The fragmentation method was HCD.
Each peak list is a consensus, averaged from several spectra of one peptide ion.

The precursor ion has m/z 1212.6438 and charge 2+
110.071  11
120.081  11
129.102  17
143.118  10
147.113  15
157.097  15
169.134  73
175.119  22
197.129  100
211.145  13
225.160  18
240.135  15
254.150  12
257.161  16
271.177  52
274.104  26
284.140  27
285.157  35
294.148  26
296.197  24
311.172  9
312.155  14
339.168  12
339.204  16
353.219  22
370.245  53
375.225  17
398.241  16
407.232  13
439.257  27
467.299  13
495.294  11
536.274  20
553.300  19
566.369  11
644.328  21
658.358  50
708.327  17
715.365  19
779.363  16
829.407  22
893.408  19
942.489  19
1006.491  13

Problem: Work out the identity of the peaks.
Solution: 147.113 -> y(1) +K, 294.148 -> y(2) +M(ox), 407.232 -> y(3) +L, 536.274 -> y(4) +E, 708.327 -> y(6) +GD, 779.363 -> y(7) +A, 893.408 -> y(8) +N, 1006.491 -> y(9) +L, 157.097 -> b(2) +VG, 285.157 -> b(4) +AG, 398.241 -> b(5) +L, 495.294 -> b(6) +P, 644.328 -> y(6)-CH4SO, 715.365 -> y(7)-CH4SO, 829.407 -> y(8)-CH4SO, 942.489 -> y(9)-CH4SO, 129.102 -> a(2), 257.161 -> a(4), 370.245 -> a(5), 467.299 -> a(6), 339.204 -> int AGLP, 439.257 -> int PVIE, 553.300 -> int PVIEN

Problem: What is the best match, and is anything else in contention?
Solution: VGAGLPVIENLQNLLNAGDELM(ox)K, confident

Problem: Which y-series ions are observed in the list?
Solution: y1, y2, y3, y4, y6, y7, y8 and y9.

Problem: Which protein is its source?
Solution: Bifunctional aspartokinase/homoserine dehydrogenase 1 (thrA, P00561), residues 609 to 631.

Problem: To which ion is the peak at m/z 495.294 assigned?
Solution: m/z 495.294: b(6), the first 6 residues (VGAGLP), charge 1+.